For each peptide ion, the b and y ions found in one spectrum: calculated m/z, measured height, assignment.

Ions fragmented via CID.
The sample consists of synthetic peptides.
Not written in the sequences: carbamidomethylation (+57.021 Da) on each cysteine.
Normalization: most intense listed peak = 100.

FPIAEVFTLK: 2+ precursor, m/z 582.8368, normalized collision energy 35
245.128 [16] "b2"
260.197 [1] "y2"
358.213 [11] "b3"
361.245 [7] "y3"
368.716 [1] "y6(2+)"
429.250 [7] "b4"
460.776 [12] "y8(2+)"
508.313 [16] "y4"
509.303 [100] "y9(2+)"
558.292 [18] "b5"
607.381 [16] "y5"
657.361 [13] "b6"
736.424 [36] "y6"
804.429 [4] "b7"
807.461 [96] "y7"
905.477 [2] "b8"
920.545 [66] "y8"
1017.598 [9] "y9"
1018.561 [5] "b9"

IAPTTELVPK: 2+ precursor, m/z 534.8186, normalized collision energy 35
185.128 [3] "b2"
244.166 [5] "y2"
343.234 [1] "y3"
442.758 [100] "y8(2+)"
456.318 [2] "y4"
478.277 [2] "y9(2+)"
726.403 [2] "b7"
825.472 [8] "b8"
884.509 [11] "y8"
922.524 [1] "b9"

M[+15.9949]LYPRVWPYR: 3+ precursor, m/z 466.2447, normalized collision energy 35
169.595 [4] "y2(2+)"
261.127 [7] "b2"
424.190 [13] "b3"
435.235 [26] "y3"
438.746 [9] "y6(2+)"
481.749 [4] "b7(2+)"
487.272 [43] "y7(2+)"
568.804 [100] "y8(2+)"
625.346 [17] "y9(2+)"

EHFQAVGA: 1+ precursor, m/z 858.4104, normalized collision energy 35
414.177 [3] "b3"
445.241 [3] "y5"
542.236 [5] "b4"
592.309 [6] "y6"
613.273 [17] "b5"
712.341 [100] "b6"
729.368 [1] "y7"
769.363 [20] "b7"

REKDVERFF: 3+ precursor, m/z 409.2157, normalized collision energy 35
166.086 [23] "y1"
207.627 [2] "b3(2+)"
235.132 [2] "y3(2+)"
265.140 [72] "b4(2+)"
286.151 [17] "b2"
299.653 [2] "y4(2+)"
313.155 [10] "y2"
314.674 [34] "b5(2+)"
349.187 [25] "y5(2+)"
379.196 [5] "b6(2+)"
414.246 [25] "b3"
457.246 [21] "b7(2+)"
469.256 [36] "y3"
470.748 [14] "y7(2+)"
529.273 [39] "b4"
530.780 [26] "b8(2+)"
535.269 [1] "y8(2+)"
598.298 [100] "y4"
697.367 [43] "y5"
812.394 [8] "y6"

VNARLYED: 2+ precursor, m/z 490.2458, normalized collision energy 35
214.119 [19] "b2"
263.087 [17] "y2"
285.156 [6] "b3"
348.172 [1] "y5(2+)"
359.206 [7] "b6(2+)"
423.727 [100] "b7(2+)"
426.151 [17] "y3"
440.712 [3] "y7(2+)"
441.257 [15] "b4"
539.235 [7] "y4"
554.341 [24] "b5"
695.336 [13] "y5"
717.404 [75] "b6"
766.373 [45] "y6"
846.447 [38] "b7"
880.416 [12] "y7"

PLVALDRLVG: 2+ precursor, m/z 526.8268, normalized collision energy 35
175.108 [3] "y2"
211.144 [22] "b2"
310.213 [16] "b3"
381.250 [11] "b4"
383.235 [12] "b7(2+)"
421.758 [1] "y8(2+)"
439.777 [44] "b8(2+)"
444.293 [5] "y4"
489.311 [100] "b9(2+)"
494.334 [9] "b5"
559.320 [19] "y5"
609.361 [4] "b6"
672.404 [23] "y6"
743.441 [41] "y7"
765.462 [6] "b7"
842.509 [51] "y8"
878.546 [40] "b8"
955.594 [4] "y9"

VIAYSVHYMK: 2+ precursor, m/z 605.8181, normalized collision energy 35
213.160 [12] "b2"
278.153 [3] "y2"
284.197 [11] "b3"
382.692 [1] "y6(2+)"
441.217 [17] "y3"
447.260 [2] "b4"
467.245 [1] "b8(2+)"
499.742 [78] "y8(2+)"
534.292 [5] "b5"
556.284 [14] "y9(2+)"
578.276 [15] "y4"
633.361 [2] "b6"
677.344 [9] "y5"
764.376 [29] "y6"
770.420 [22] "b7"
927.439 [34] "y7"
933.483 [7] "b8"
998.476 [100] "y8"
1064.523 [9] "b9"